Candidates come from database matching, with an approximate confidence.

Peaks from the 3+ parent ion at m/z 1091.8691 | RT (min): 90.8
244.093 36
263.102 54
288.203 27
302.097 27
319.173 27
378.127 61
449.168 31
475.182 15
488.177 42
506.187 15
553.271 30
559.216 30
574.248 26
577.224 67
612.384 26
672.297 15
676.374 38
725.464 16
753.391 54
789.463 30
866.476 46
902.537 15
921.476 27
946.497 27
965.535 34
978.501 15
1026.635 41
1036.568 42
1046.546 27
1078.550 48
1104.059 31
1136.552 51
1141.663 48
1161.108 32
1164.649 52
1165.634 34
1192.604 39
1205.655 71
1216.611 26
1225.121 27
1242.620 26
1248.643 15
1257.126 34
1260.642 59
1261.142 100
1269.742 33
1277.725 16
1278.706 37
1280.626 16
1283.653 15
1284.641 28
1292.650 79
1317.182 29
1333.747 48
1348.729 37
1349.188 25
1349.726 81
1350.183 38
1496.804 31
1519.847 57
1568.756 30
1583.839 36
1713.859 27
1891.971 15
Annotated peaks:
288.203 → y2
676.374 → y5
789.463 → y6
902.537 → y7
1205.655 → y10
1333.747 → y11
1496.804 → y12
1583.839 → y13
978.501 → y16(2+)
1078.550 → y18(2+)
1192.604 → y20(2+)
1257.126 → y21(2+)
1292.650 → y22(2+)
1349.188 → y23(2+)
506.187 → b5
577.224 → b6
612.384 → y5-CH4SO
725.464 → y6-CH4SO
1026.635 → y9-CH4SO
1141.663 → y10-CH4SO
1519.847 → y13-CH4SO
1891.971 → y16-CH4SO
1046.546 → y18-CH4SO(2+)
1225.121 → y21-CH4SO(2+)
1260.642 → y22-CH4SO(2+)
1283.653 → y22-H2O(2+)
1317.182 → y23-CH4SO(2+)
488.177 → b5-H2O
559.216 → b6-H2O
672.297 → b7-H2O
302.097 → DDA internal
378.127 → FDD internal
449.168 → AFDD internal
1261.142 → y22-CH4SO(2+) M+1
Top candidate: GAFDDAIAELDSLDQESYKDSTLIM(+15.99)QLLR (confident)
Modifications: oxidation on M25
Chemical formula: C141H225N35O52S
Error: +2.9 ppm
Intensity explained: 56%
Bonds covered: 15 of 28
Neutral mass: 3272.585 Da
Residues the ladder does not order: G1-D5, L10-D11, S12-L13, D14-E16, D20-T22, M25-L27, L28-R29

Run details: This sample is of Dreissena polymorpha origin. Digestion: trypsin. Source instrument: Q Exactive.